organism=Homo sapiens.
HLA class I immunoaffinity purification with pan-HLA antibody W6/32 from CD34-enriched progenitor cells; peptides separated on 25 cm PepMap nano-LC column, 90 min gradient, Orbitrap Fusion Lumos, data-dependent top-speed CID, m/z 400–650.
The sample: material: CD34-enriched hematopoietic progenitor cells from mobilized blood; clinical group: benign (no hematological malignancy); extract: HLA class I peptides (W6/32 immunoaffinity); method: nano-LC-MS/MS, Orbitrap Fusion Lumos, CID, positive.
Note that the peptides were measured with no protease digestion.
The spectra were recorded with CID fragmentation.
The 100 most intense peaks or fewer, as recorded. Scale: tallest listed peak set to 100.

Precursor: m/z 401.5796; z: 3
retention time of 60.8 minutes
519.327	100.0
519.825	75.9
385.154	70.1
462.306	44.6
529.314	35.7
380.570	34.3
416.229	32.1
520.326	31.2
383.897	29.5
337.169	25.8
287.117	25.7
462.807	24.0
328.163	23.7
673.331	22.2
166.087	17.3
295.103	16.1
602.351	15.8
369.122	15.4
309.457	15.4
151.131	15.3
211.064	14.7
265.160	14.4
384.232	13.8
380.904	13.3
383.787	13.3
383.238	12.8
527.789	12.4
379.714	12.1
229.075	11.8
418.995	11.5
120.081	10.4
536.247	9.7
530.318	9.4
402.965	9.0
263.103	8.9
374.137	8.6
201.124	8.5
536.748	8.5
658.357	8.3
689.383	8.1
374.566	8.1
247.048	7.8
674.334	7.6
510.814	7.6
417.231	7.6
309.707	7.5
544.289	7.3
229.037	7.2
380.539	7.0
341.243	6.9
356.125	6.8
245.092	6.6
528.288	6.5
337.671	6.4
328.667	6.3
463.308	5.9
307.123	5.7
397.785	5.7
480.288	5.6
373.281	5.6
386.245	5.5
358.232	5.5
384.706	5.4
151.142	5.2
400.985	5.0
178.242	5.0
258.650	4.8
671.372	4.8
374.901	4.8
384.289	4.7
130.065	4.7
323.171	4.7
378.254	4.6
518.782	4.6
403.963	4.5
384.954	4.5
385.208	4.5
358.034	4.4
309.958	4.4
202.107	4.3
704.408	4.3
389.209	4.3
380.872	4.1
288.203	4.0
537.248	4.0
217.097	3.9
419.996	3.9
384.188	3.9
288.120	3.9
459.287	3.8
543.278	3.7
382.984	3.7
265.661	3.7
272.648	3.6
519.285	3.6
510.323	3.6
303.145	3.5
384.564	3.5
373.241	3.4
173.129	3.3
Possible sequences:
#1 KRILGLLENF [very high]
Chemical formula: C56H95N15O14; Theoretical neutral mass: 1201.7183 Da; Explained intensity: 29%; Backbone bonds with an ion: 4 of 9; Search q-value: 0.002; Source protein: Beta-catenin-like protein 1 (CTNNBL1, Q8WYA6); Location: 554-563; Protein's organism: Homo sapiens; Measured neutral mass: 1201.717 Da; Order taken from the database: K1-L6
Interpreted peaks:
m/z 120.08: imm(F)
m/z 166.09: y1
m/z 263.10: y2-NH3
m/z 341.24: b6²⁺
m/z 397.79: b7²⁺
m/z 462.31: b8²⁺
m/z 462.81: b8²⁺+i
m/z 463.31: b8²⁺+2i
m/z 510.32: b9-H2O²⁺
m/z 510.81: b9-NH3²⁺
m/z 519.33: b9²⁺
m/z 519.83: b9²⁺+i
m/z 520.33: b9²⁺+2i
Apparently also in the isolation window: KQWTEILHF, 3+, precursor 401.22. Ions: y2 303.15, y3 416.23, y4 529.31, b4 544.29, y5 658.36, b5 673.33